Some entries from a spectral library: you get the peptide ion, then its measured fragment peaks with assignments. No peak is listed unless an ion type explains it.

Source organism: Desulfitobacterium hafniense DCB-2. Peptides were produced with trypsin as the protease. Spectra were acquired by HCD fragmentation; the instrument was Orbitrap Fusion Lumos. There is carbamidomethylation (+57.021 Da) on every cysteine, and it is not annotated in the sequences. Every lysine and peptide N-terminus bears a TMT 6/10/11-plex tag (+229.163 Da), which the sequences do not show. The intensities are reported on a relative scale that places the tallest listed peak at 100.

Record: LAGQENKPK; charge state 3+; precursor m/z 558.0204
230.172 100 tag ion
315.262 16 a1
343.257 22 b1
376.279 14 y1
414.294 11 b2
471.317 7 b3
472.822 8 y4++
473.332 54 y2
552.345 11 precursor-NH3+++
599.375 12 b4
600.366 11 b7++
629.884 11 y7++
630.385 12 y7++ isotope
665.403 16 y8++
728.419 9 b5
842.462 8 b6
Confidence: 99%

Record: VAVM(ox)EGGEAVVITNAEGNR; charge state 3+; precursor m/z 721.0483
102.056 14 imm. E
175.120 24 y1
187.073 29 int(EG)
201.089 12 int(EA)
230.172 47 tag ion
244.095 19 int(EGG)
258.111 15 int(GEA)
329.241 17 b1
346.186 31 y3
400.279 38 b2
471.354 14 a3
499.348 92 b3
546.268 16 y5
582.386 13 b4-CH4SO
646.385 54 b4
660.311 30 y6
711.430 15 b5-CH4SO
761.359 77 y7
775.428 38 b5
825.474 14 b7-CH4SO
832.450 37 b6
874.444 89 y8
889.472 42 b7
954.517 24 b8-CH4SO
973.513 100 y9
1018.515 39 b8
1025.554 23 b9-CH4SO
1072.582 30 y10
1089.553 47 b9
1143.620 14 y11
1188.623 13 b10
Confidence: 99%

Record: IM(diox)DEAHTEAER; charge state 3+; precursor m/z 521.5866
102.056 10 imm. E
110.072 100 imm. H
158.094 9 y1-NH3
175.120 41 y1
201.089 6 int(EA)
209.105 10 int(AH)
230.172 13 tag ion
231.100 7 int(TE)
239.116 7 int(HT)
287.137 6 y2-NH3
315.262 6 a1
343.257 12 b1
358.175 7 y3-NH3
362.675 27 y6-H2O++
371.681 15 y6++
375.202 26 y3
398.194 7 y7-H2O++
479.733 6 b6++
486.235 7 y4-H2O
504.246 34 y4
506.289 16 b2
515.583 13 precursor-H2O+++
587.283 8 y5-H2O
605.294 96 y5
621.316 94 b3
722.365 32 a4
724.343 10 y6-H2O
742.353 23 y6
750.360 95 b4
793.402 32 a5
813.391 8 y7
821.397 73 b5
1220.491 5 y10
1221.495 5 y10 isotope
Confidence: 90%

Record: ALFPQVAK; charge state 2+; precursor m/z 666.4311
198.125 3 int(PQ-CO)
226.120 18 int(PQ)
230.171 76 tag ion
273.214 25 a1
301.209 70 b1
325.189 10 int(PQV)
373.189 3 int(FPQ)
376.278 25 y1
386.253 3 y5++
386.299 22 a2
396.227 4 int(PQVA)
414.294 81 b2
447.316 33 y2
533.368 24 a3
546.385 22 y3
561.364 58 b3
657.418 6 precursor-H2O++
674.444 10 y4
758.481 5 a5
771.497 100 y5
786.476 14 b5
857.549 4 a6
885.545 9 b6
918.566 23 y6
956.582 6 b7
1031.651 10 y7
Confidence: 99%